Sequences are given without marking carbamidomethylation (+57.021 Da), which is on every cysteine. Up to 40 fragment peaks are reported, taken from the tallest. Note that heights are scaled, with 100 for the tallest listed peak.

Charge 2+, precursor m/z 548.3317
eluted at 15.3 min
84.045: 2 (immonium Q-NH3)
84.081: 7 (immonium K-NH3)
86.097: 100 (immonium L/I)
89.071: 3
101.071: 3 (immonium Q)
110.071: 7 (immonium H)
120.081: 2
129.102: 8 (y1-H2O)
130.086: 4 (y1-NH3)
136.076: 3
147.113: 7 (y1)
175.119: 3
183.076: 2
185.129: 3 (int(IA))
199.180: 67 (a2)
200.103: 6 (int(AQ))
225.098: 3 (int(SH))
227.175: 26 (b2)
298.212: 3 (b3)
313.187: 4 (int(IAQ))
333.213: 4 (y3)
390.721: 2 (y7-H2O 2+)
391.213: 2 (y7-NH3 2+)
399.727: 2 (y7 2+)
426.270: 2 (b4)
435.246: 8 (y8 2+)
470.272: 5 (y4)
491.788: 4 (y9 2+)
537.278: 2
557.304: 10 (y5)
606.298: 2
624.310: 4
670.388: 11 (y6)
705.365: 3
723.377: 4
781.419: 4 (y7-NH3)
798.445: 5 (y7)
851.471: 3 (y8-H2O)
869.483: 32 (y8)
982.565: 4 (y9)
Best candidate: IIAQISHSVK
ID confidence: very strong, 99%
Modifications: none | Elemental formula: C49H86N14O14 | Calculated monoisotopic mass: 1094.6448 Da | Intensity explained: 92% | Bond coverage: 8 of 9 | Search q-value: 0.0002

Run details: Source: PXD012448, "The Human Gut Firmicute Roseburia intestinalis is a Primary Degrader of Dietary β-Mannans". Sample from Roseburia intestinalis L1-82. Experimental condition: strain: L1-82; genome: PRJNA30005; medium: YCFA with 0.5% acetylated galactoglucomannan; time: mid-exponential phase. The proteins were cleaved with trypsin. Peptides were fragmented with HCD and the spectra were recorded on Q Exactive.